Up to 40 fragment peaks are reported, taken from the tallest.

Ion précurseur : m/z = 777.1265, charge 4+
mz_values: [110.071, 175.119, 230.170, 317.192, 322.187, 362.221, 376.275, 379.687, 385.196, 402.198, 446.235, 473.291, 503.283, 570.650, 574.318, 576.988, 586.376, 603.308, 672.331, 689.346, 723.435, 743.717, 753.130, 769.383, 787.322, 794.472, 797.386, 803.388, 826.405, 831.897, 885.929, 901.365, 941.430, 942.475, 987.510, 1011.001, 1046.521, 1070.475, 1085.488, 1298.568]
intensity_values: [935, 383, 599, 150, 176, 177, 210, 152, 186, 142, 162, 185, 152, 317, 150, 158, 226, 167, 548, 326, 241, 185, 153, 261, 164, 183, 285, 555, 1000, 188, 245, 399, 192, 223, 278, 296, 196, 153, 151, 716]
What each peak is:
- y8, 826.405
- imm H, 110.071
- y12, 1298.568
- intact tag, 230.170
- b6-H3PO4, 803.388
- y6, 672.331
- b6, 901.365
- y1, 175.119
- b5-H3PO4, 689.346
- y16(2+), 1011.001
- b8-H3PO4, 987.510
- y7, 769.383
- y14(2+), 885.929
- internal-HLK[TMT6plex]D, 723.435
- internal-LK[TMT6plex]D, 586.376
- y15(2+), 942.475
- y17(2+), 1046.521
- y9, 941.430
- y7(2+), 385.196
- internal-K[TMT6plex]D, 473.291
- internal-IAH, 322.187
- b12(3+), 603.308
- b5, 787.322
- y4, 446.235
- y10, 1070.475
- b3-H3PO4, 503.283
- b8, 1085.488
- b4-H3PO4, 574.318
- y3, 317.192
Assignment: [TMT6plex]-FGS[Phospho]ADNIAHLK[TMT6plex]DPMEDGPPEEAAR
How sure: high, 99%
Mass error: +2.9 ppm
Explained intensity: 81%
Cleavages seen: 15 of 23
From protein: Transmembrane and coiled-coil domain family 2 (Tmcc2, D3ZE26)
Residues: 433-456
Neutral mass: 3104.477 Da

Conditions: organism=Rattus norvegicus. Sample conditions: strain: INS-1E; material: cell lysate; medium: Krebs-Ringer bicarbonate HEPES buffer; extract: TiO2 phosphopeptide-enriched; multiplexed conditions: high glucose 16.7 mM and low glucose 2.5 mM at 5, 30 and 60 min. The proteins had been digested by trypsin. MS used: LTQ Orbitrap Elite.